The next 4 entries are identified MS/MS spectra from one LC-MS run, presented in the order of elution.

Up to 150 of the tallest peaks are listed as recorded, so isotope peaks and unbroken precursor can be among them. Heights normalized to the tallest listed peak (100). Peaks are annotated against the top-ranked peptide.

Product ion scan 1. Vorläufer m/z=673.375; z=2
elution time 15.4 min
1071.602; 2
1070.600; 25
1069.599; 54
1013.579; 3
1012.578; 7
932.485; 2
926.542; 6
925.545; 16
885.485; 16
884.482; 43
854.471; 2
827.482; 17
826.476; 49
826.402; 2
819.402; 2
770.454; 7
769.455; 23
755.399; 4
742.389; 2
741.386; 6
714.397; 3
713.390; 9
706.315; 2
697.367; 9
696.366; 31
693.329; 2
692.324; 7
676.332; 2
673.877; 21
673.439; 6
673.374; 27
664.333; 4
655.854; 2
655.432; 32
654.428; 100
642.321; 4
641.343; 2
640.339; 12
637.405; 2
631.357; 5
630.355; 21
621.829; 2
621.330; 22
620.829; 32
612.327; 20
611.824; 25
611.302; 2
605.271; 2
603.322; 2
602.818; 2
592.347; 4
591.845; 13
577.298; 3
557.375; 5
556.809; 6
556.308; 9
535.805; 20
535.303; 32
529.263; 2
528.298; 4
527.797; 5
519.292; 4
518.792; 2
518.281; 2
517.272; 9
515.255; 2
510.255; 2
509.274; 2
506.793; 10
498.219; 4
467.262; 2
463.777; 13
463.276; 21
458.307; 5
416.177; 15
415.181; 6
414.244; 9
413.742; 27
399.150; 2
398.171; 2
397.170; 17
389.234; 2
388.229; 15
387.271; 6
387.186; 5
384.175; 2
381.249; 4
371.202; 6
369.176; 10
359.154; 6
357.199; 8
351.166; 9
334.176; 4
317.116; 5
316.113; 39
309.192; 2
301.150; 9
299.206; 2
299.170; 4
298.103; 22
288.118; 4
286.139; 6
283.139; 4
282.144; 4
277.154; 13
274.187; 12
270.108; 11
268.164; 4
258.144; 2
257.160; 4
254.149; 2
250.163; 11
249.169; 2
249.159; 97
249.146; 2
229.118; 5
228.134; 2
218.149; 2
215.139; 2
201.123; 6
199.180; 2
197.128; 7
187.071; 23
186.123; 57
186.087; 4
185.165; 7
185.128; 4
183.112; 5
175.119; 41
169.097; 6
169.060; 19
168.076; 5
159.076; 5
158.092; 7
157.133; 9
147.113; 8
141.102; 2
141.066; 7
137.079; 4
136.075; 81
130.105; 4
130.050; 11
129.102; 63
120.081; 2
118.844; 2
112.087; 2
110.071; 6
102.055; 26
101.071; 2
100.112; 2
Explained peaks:
175.119,y1 +R
274.187,y2 +V
387.271,y3 +I
458.307,y4 +A
557.375,y5 +V
654.428,y6 +P
769.455,y7 +D
884.482,y8 +D
1012.578,y9 +K
506.793,y9(2+)
1069.599,y10 +G
535.303,y10(2+)
591.845,y11(2+) +I
277.154,b2 +YI
334.176,b3 +G
577.298,b5 +KD
692.324,b6 +D
158.092,y1-NH3
257.160,y2-NH3
637.405,y6-NH3
249.159,a2
664.333,a6
673.374,precursor(2+)
157.133,internal AI-CO
185.128,internal AI
186.123,internal GK
197.128,internal PV
268.164,internal PVA
299.206,internal IGK
301.150,internal GKD
359.154,internal KDD
381.249,internal PVAI
416.177,internal GKDD
112.087,immonium R-NH3
136.075,immonium Y
137.079,immonium Y+i
250.163,a2+i
535.805,y10(2+)+i
592.347,y11(2+)+i
655.432,y6+i
673.877,precursor(2+)+i
693.329,b6+i
770.454,y7+i
885.485,y8+i
1013.579,y9+i
1070.600,y10+i
1071.602,y10+2i
Best match: YIGKDDPVAIVR
Match confidence: 99%
Backbone bonds with an ion: 11 of 11; Observed mass: 1344.735 Da

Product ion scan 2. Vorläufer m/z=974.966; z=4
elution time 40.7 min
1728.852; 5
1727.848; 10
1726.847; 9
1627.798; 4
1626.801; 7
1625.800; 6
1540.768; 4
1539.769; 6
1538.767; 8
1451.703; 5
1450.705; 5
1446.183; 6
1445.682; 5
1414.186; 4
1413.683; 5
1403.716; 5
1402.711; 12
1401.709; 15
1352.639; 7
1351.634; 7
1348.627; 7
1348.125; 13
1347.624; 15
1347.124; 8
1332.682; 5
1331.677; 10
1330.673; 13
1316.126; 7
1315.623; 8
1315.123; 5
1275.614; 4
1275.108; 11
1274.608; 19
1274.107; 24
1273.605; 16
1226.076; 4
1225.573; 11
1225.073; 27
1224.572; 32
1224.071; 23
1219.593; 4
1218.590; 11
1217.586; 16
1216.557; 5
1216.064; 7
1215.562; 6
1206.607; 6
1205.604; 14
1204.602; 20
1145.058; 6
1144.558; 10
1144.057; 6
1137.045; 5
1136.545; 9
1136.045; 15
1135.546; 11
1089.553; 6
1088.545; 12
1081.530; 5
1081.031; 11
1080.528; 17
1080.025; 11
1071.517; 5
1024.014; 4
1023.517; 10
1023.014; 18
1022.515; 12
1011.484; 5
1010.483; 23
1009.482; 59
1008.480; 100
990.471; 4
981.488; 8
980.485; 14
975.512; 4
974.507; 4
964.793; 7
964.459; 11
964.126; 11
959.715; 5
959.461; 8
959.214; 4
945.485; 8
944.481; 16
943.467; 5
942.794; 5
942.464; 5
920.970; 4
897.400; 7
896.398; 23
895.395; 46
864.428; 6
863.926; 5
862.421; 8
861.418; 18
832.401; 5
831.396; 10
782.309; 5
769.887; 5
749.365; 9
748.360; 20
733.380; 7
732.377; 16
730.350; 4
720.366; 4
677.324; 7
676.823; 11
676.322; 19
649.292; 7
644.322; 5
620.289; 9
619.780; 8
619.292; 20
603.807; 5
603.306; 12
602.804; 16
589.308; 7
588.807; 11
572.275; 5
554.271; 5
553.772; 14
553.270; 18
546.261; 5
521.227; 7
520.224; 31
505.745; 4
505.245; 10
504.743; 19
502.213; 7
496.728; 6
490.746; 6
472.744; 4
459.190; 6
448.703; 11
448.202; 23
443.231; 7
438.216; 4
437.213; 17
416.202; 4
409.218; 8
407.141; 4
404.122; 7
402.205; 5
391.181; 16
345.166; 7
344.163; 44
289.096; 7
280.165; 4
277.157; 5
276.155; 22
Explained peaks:
276.155,y2 +EK
391.181,y3 +D
520.224,y4 +E
619.292,y5 +V
732.377,y6 +L
861.418,y7 +E
1088.545,y9 +NI
1217.586,y10 +E
1330.673,y11 +I
1401.709,y12 +A
1538.767,y13 +H
769.887,y13(2+)
1625.800,y14 +S
1726.847,y15 +T
863.926,y15(2+)
1022.515,y18(2+) +GFI
1080.025,y19(2+) +D
1144.057,y20(2+) +Q
1224.071,y21(2+) +C[Carbamidomethyl]
1273.605,y22(2+) +V
1347.124,y23(2+) +M[Oxidation]
437.213,b4
649.292,b6 +PD
748.360,b7 +V
895.395,b8 +M[Oxidation]
448.202,b8(2+)
1008.480,b9 +L
504.743,b9(2+)
553.270,b10(2+) +P
1204.602,b11 +V
602.804,b11(2+)
1351.634,b12 +M[Oxidation]
676.322,b12(2+)
1450.705,b13 +V
502.213,y4-H2O
1071.517,y9-NH3
1135.546,y20-NH3(2+)
1215.562,y21-NH3(2+)
1315.123,y23-CH4SO(2+)
730.350,b7-H2O
831.396,b8-CH4SO
944.481,b9-CH4SO
990.471,b9-H2O
409.218,a4
720.366,a7
980.485,a9
289.096,internal C[Carbamidomethyl]Q
344.163,internal PVM[Oxidation]
404.122,internal C[Carbamidomethyl]QD
407.141,internal M[Oxidation]VC[Carbamidomethyl]
443.231,internal PVM[Oxidation]V
459.190,internal PDVM[Oxidation]
572.275,internal PDVM[Oxidation]L
277.157,y2+i
345.166,internal PVM[Oxidation]+i
438.216,b4+i
448.703,b8(2+)+i
505.245,b9(2+)+i
505.745,b9(2+)+2i
521.227,y4+i
553.772,b10(2+)+i
554.271,b10(2+)+2i
603.306,b11(2+)+i
603.807,b11(2+)+2i
620.289,y5+i
676.823,b12(2+)+i
677.324,b12(2+)+2i
733.380,y6+i
749.365,b7+i
832.401,b8-CH4SO+i
862.421,y7+i
864.428,y15(2+)+i
896.398,b8+i
897.400,b8+2i
945.485,b9-CH4SO+i
981.488,a9+i
1009.482,b9+i
1010.483,b9+2i
1011.484,b9+3i
1023.014,y18(2+)+i
1023.517,y18(2+)+2i
1024.014,y18(2+)+3i
1080.528,y19(2+)+i
1081.031,y19(2+)+2i
1081.530,y19(2+)+3i
1089.553,y9+i
1136.045,y20-NH3(2+)+i
1136.545,y20-NH3(2+)+2i
1137.045,y20-NH3(2+)+3i
1144.558,y20(2+)+i
1145.058,y20(2+)+2i
1205.604,b11+i
1206.607,b11+2i
1216.064,y21-NH3(2+)+i
1216.557,y21-NH3(2+)+2i
1218.590,y10+i
1219.593,y10+2i
1224.572,y21(2+)+i
1225.073,y21(2+)+2i
1225.573,y21(2+)+3i
1274.107,y22(2+)+i
1274.608,y22(2+)+2i
1275.108,y22(2+)+3i
1315.623,y23-CH4SO(2+)+i
1316.126,y23-CH4SO(2+)+2i
1331.677,y11+i
1332.682,y11+2i
1347.624,y23(2+)+i
1348.125,y23(2+)+2i
1348.627,y23(2+)+3i
1352.639,b12+i
1402.711,y12+i
1403.716,y12+2i
1451.703,b13+i
1539.769,y13+i
1540.768,y13+2i
1626.801,y14+i
1627.798,y14+2i
1727.848,y15+i
1728.852,y15+2i
Best match: IGEHPDVM[Oxidation]LPVM[Oxidation]VC[Carbamidomethyl]QDGFITSHAIENIELVEDEK
Match confidence: 99%
Backbone bonds with an ion: 25 of 33; Observed mass: 3895.835 Da

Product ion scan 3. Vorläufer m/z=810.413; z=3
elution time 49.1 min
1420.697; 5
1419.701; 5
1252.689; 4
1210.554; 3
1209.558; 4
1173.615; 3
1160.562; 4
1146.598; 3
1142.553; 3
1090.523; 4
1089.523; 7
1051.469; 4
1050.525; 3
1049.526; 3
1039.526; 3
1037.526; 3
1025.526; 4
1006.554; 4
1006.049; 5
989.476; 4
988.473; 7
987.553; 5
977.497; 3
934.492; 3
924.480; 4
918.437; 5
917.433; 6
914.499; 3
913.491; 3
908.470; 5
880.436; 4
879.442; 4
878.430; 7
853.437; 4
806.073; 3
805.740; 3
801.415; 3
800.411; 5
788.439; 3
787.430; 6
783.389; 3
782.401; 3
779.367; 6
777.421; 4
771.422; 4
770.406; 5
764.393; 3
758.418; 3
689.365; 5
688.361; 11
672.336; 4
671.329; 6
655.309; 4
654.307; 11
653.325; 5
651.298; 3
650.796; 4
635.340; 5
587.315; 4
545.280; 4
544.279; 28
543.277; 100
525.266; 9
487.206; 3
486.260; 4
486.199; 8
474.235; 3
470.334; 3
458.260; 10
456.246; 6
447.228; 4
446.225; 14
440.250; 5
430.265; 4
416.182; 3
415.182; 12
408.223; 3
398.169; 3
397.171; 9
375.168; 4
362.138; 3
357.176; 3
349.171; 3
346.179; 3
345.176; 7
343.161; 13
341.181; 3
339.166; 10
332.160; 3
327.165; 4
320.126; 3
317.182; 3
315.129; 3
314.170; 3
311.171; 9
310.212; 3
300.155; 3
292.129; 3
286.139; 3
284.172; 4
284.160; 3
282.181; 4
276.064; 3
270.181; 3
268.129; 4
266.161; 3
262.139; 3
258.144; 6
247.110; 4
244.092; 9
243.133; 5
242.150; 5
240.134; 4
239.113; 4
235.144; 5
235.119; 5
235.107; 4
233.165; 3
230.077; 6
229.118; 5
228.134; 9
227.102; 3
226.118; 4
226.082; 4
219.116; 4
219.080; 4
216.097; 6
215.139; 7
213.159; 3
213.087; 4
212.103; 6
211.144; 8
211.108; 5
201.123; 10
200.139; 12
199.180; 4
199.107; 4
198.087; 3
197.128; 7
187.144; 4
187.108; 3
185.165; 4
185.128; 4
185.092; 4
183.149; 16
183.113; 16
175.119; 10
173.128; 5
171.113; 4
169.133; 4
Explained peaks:
262.139,y2 +DK
349.171,y3 +S
446.225,y4 +P
543.277,y5 +P
671.329,y6 +Q
770.406,y7 +V
917.433,y8 +M[Oxidation]
988.473,y9 +A
1089.523,y10 +T
1160.562,y11 +A
201.123,b2 +IS
458.260,b5 +TGV
800.411,b8 +LND
913.491,b9 +L
525.266,y5-H2O
653.325,y6-H2O
654.307,y6-NH3
327.165,y6-H2O(2+)
853.437,y8-CH4SO
924.480,y9-CH4SO
1025.526,y10-CH4SO
1142.553,y11-H2O
977.497,y18-H2O(2+)
183.113,b2-H2O
284.160,b3-H2O
341.181,b4-H2O
440.250,b5-H2O
782.401,b8-H2O
783.389,b8-NH3
173.128,a2
430.265,a5
240.134,internal TGV-H2O
258.144,internal TGV
270.181,internal GVL
315.129,internal NEA
320.126,internal TAM[Oxidation]
339.166,internal LNE-H2O
343.161,internal LND
345.176,internal STGV
357.176,internal LNE
375.168,internal M[Oxidation]VQ
397.171,internal PPSD
456.246,internal LNDL
346.179,internal STGV+i
447.228,y4+i
544.279,y5+i
545.280,y5+2i
655.309,y6-NH3+i
672.336,y6+i
801.415,b8+i
914.499,b9+i
918.437,y8+i
989.476,y9+i
1090.523,y10+i
Best match: ISTGVLNDLLNEATAM[Oxidation]VQPPSDK
Match confidence: 98%
Backbone bonds with an ion: 14 of 22; Observed mass: 2428.217 Da

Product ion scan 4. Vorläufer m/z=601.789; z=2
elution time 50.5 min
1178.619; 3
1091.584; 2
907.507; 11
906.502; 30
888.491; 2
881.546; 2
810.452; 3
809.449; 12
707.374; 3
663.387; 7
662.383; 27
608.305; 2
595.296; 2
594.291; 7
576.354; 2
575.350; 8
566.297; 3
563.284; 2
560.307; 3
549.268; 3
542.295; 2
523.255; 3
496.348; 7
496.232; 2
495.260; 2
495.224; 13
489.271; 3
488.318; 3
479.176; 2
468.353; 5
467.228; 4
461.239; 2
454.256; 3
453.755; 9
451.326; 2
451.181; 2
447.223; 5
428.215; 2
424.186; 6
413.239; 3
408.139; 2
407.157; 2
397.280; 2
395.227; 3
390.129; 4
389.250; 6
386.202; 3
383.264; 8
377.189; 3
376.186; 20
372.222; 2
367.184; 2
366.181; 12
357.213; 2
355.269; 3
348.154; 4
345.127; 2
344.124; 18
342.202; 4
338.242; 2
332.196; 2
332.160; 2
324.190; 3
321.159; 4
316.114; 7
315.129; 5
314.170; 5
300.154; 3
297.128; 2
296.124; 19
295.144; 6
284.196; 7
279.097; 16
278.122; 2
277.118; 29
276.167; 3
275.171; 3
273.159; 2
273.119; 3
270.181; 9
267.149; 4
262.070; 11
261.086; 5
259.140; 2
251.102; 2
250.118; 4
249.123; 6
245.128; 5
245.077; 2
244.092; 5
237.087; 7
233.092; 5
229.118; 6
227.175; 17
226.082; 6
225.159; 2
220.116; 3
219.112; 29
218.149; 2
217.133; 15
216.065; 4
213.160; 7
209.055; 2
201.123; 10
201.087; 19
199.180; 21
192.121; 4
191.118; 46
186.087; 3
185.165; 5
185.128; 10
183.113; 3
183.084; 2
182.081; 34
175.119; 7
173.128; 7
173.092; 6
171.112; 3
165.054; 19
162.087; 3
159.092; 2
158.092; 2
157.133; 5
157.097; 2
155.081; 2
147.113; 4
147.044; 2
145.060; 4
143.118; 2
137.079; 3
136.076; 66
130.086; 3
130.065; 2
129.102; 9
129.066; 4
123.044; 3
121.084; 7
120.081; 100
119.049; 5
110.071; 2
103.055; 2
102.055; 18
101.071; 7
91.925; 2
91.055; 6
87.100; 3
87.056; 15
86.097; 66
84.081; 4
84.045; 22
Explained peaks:
182.081,y1 +Y
296.124,y2 +N
219.112,b2 +AF
366.181,b3 +F
495.224,b4 +E
594.291,b5 +V
707.374,b6 +L
279.097,y2-NH3
407.157,y3-H2O
408.139,y3-NH3
479.176,y4-NH3
191.118,a2
467.228,a4
566.297,a5
284.196,internal VLA
314.170,internal LAE
315.129,internal AEN
324.190,internal EVL-H2O
342.202,internal EVL
376.186,internal FEV
413.239,internal EVLA
424.186,internal FFE
428.215,internal LAEN
489.271,internal FEVL
523.255,internal FFEV
84.045,immonium E-H2O
86.097,immonium L/I
87.056,immonium N
102.055,immonium E
120.081,immonium F
136.076,immonium Y
87.100,immonium L/I+i
121.084,immonium F+i
137.079,immonium Y+i
183.084,y1+i
192.121,a2+i
220.116,b2+i
297.128,y2+i
367.184,b3+i
377.189,internal FEV+i
595.296,b5+i
Best match: AFFEVLAENY
Match confidence: 99%
Backbone bonds with an ion: 7 of 9; Observed mass: 1201.563 Da

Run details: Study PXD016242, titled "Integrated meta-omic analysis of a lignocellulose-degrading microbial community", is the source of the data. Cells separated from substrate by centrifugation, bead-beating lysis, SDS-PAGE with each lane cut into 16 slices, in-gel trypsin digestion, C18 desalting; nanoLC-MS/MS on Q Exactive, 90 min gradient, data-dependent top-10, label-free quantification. Sample conditions: organism: SEM1b microbial consortium (Ruminiclostridium thermocellum, Coprothermobacter proteolyticus, Methanothermobacter thermautotrophicus and others); material: cells from culture; medium: spruce cellulose medium; time: 18 h. Cleaved with trypsin. For these measurements the instrument was Q Exactive and fragmentation was done by HCD.